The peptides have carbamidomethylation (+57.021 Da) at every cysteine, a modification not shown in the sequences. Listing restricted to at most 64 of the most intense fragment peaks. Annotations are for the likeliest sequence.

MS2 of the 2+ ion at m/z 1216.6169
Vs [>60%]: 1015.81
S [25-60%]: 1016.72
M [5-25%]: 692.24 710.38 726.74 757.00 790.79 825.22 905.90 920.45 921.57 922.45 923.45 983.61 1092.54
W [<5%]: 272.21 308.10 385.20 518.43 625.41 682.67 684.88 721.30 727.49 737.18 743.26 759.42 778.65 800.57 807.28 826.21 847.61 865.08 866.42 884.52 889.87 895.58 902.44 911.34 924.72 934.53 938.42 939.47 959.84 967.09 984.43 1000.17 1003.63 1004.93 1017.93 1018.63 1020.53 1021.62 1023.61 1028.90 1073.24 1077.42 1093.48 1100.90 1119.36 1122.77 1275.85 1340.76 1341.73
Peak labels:
ion	m/z
y8	938.42
y10	1092.54
y19^2+	1015.81
b7	710.38
b13	1340.76
b3-H2O	272.21
b4-H2O	385.20
b7-H2O	692.24
b9-H2O	902.44
y8 isotope	939.47
y10 isotope	1093.48
Hits:
1. TSTLPPLPLPPLLPGDDDM(ox)DSPK	90%
Molecular formula: C108H174N24O37S
Theoretical neutral mass: 2431.2192 Da
Bond coverage: 4 of 22
Source protein: Cyclin-dependent kinase 12 (CDK12, Q9NYV4)

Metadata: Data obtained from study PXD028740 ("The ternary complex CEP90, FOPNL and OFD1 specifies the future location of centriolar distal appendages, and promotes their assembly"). Origin (species): Homo sapiens. Conditions of this sample: strain: HEK293 Flp-In T-REx; material: centrosome-nucleus complexes; extract: streptavidin pull-down (BioID). Protein cleavage by trypsin. Spectra were acquired by CID fragmentation; the instrument was Orbitrap Fusion. The fragment scans are low resolution (about ±0.5 m/z).